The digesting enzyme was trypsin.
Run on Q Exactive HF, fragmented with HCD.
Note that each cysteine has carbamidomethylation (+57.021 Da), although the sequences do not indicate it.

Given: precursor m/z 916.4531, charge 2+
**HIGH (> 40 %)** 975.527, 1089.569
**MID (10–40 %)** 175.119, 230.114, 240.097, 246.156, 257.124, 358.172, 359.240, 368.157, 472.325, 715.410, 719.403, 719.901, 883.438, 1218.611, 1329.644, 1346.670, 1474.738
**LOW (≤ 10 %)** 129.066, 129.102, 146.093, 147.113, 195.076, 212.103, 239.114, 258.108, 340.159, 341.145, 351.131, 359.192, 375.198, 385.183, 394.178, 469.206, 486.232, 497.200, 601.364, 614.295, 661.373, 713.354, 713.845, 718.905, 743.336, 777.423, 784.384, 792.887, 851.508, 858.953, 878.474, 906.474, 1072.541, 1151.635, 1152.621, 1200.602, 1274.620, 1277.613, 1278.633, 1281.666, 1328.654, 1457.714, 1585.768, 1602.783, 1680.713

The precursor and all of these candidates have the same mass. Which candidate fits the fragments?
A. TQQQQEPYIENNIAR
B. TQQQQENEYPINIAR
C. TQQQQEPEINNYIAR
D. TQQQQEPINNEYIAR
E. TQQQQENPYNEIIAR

Choice E (TQQQQENPYNEIIAR).

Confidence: 99%
Ion assignments: y1 = 175.119, y2 = 246.156, y3 = 359.240, y4 = 472.325, y5 = 601.364, y6 = 715.410, y7 = 878.474, y8 = 975.527, y9 = 1089.569, y10 = 1218.611, y11 = 1346.670, y12 = 1474.738, y13 = 1602.783, b2 = 230.114, b3 = 358.172, b4 = 486.232, b5 = 614.295, b6 = 743.336, y9-NH3 = 1072.541, y10-H2O = 1200.602, y11-H2O = 1328.654, y11-NH3 = 1329.644, y12-NH3 = 1457.714, y13-NH3 = 1585.768, y13-H2O²⁺ = 792.887, b2-H2O = 212.103, b3-H2O = 340.159, b3-NH3 = 341.145, b4-NH3 = 469.206, internal QE-H2O = 240.097, internal QQ = 257.124, internal QE = 258.108, internal QQQ = 385.183